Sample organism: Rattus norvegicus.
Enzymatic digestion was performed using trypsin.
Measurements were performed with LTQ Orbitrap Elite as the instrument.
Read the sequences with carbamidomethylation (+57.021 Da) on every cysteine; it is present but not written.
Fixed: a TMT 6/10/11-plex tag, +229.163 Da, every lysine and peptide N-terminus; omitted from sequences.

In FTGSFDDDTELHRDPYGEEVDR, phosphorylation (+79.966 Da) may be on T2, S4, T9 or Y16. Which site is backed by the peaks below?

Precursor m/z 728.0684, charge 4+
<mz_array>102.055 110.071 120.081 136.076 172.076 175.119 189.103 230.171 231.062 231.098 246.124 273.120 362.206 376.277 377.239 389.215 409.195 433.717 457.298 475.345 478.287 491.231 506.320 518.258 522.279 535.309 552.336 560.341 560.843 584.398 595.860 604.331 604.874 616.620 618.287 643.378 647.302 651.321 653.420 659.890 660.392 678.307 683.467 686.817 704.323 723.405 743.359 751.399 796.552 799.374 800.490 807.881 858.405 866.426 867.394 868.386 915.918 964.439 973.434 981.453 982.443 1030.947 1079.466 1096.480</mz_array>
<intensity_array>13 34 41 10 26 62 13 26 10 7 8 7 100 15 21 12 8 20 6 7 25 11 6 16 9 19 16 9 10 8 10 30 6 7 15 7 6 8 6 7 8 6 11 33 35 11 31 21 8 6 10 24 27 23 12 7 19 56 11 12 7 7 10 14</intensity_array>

On the basis of b2 at 478.287 and b3 at 535.309, the site that fits is S4, not T2. S4 accounts for y14²⁺ at 858.405, y15²⁺ at 915.918 and y16²⁺ at 973.434, which T9 cannot do. Ion evidence (y11²⁺ at 686.817, y12²⁺ at 743.359 and y8 at 964.439) fits S4, not Y16. Result: site S4, FTGS[+79.9663]FDDDTELHRDPYGEEVDR.

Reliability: confident, 99%
Assignments:
E immonium: 102.055
H immonium: 110.071
F immonium: 120.081
Y immonium: 136.076
y1: 175.119
cleaved tag: 230.171
int DD: 231.062
int TE: 231.098
y2-NH3: 273.120
b1: 377.239
y3: 389.215
int HRD: 409.195
b2: 478.287
y4: 518.258
int LHRD: 522.279
b3: 535.309
b4-H3PO4: 604.331
y10²⁺: 618.287
y5: 647.302
y11-NH3²⁺: 678.307
y11²⁺: 686.817
y6: 704.323
y12²⁺: 743.359
b5-H3PO4: 751.399
y13-NH3²⁺: 799.374
y13²⁺: 807.881
y14²⁺: 858.405
b6-H3PO4: 866.426
y7: 867.394
y15²⁺: 915.918
y8: 964.439
y16²⁺: 973.434
b7-H3PO4: 981.453
y17²⁺: 1030.947
y9: 1079.466
b8-H3PO4: 1096.480